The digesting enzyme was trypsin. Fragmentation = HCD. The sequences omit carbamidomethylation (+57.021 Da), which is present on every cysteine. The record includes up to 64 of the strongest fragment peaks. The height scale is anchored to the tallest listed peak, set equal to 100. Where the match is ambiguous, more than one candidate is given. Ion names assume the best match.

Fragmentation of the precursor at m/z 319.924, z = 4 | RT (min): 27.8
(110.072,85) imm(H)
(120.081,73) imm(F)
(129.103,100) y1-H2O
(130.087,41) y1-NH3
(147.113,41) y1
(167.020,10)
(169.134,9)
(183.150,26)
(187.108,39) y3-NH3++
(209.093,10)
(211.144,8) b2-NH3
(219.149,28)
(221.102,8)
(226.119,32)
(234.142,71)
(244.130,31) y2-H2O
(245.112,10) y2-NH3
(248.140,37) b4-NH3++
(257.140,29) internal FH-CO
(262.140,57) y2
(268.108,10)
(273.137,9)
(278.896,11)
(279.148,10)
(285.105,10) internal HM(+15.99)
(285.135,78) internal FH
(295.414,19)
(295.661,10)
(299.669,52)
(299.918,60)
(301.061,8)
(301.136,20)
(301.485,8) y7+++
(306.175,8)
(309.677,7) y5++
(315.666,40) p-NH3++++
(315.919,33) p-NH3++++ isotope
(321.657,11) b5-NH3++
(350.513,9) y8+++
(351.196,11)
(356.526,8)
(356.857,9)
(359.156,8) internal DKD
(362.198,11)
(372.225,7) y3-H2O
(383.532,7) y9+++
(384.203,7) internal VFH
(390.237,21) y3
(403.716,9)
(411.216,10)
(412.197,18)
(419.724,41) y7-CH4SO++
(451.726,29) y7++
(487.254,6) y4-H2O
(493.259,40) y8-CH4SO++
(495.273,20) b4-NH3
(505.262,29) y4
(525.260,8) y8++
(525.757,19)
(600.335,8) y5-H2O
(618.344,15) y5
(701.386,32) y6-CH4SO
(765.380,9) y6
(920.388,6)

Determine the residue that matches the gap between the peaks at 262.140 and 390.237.
With a residue mass of 128.095, lysine (K) matches the gap of 128.097.

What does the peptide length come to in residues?
It contains 10 residues.

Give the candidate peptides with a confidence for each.
* KVFHM(+15.99)LDKDK, almost certain, 99%

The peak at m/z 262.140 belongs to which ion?
The peak at m/z 262.140 is assigned to y2, which represents the last 2 residues (DK), charge 1+.

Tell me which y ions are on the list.
y1, y2, y3, y4, y5, y6, y7, y8 and y9.

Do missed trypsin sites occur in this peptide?
Uncut after K1 and K8; total 2.

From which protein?
Parvalbumin alpha (PVALB, P20472), residues 46 to 55.